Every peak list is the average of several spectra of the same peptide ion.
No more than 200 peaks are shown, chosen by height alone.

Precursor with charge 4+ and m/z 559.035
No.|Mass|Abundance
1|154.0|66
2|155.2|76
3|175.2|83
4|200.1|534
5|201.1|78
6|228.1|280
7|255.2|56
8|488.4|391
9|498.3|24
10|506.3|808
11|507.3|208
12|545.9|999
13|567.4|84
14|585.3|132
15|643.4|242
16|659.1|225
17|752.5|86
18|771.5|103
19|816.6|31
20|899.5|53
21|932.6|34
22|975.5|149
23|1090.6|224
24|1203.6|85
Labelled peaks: y9^2 at 545.9, y4 at 506.3, a2 at 200.1, y8^2 or y4-H2O at 488.4, b2 at 228.1, y5 at 643.4, y11^2 at 659.1, y9 at 1090.6, y4 13C at 507.3, y8 at 975.5, y6 at 771.5, b7-H2O at 752.5, y10 at 1203.6, b5-NH3 at 567.4, y1 at 175.2, y2-NH3 at 255.2, b8-H2O at 899.5, y14-H2O^2 at 816.6
Proposed sequence: NLEQVVSM(ox)ILN(deam)GFQHPHPR - 98%
Modified residues: oxidation on M8 and deamidation on N11
Molecular formula: C98H153N29O29S
Explained intensity: 92%
Order taken from the database: N1-L2, E3-M8, G12-F13, P16-P18

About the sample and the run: Taxon: Zea mays. Note that fragmentation was by HCD. Fragments were measured at unit resolution, so match them within 0.5 m/z.